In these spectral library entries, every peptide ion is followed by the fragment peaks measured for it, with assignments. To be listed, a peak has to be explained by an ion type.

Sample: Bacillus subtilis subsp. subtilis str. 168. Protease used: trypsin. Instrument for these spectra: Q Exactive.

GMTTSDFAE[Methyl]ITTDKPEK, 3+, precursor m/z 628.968
818.429[999] (y7)
161.075[852] (a2)
373.208[596] (y3)
931.512[559] (y8)
189.070[470] (b2)
1074.572[387] (y9)
130.087[299] (y1-17)
501.304[284] (y4)
129.103[255] (y1-18)
717.378[242] (y6)
120.082[231] (imm(F))
1145.606[229] (y10)
185.093[211] (int. TT-18)
175.107[189] (int. TT-28)
147.113[161] (y1)
203.104[159] (int. TT)
350.136[141] (int. SDF)
747.870[128] (y13^2+)
304.114[125] (int. TSD)
936.376[107] (b9-18)
616.332[106] (y5)
290.118[105] (b3)
244.131[101] (int. DK)
421.171[101] (int. SDFA)
334.140[84] (int. DFA)
1292.670[83] (y11)
405.161[76] (int. TTSD)
409.716[74] (y7^2+)
446.225[73] (int. TTDK)
793.318[71] (b8-18)
272.105[68] (b3-18)
1407.704[57] (y12)
263.102[57] (int. DF)
235.109[54] (int. DF-28)
215.139[52] (int. IT)
573.303[51] (y10^2+)
171.078[50] (int. TS-18)
362.173[49] (int. FAE[Methyl])
258.147[49] (y2-18)
189.088[48] (int. TS)
187.145[48] (int. IT-28)
286.103[48] (int. TSD-18)
798.389[46] (y14^2+)
276.157[42] (y2)
215.104[41] (int. AE[Methyl])
800.410[35] (y7-18)
Confidence: strong

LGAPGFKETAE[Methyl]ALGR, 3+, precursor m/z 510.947
171.113[999] (b2)
120.081[719] (imm(F))
242.149[332] (b3)
416.259[327] (y4)
175.119[326] (y1)
155.081[279] (int. PG)
559.322[211] (y5)
860.440[208] (y8)
630.351[198] (y6)
Confidence: strong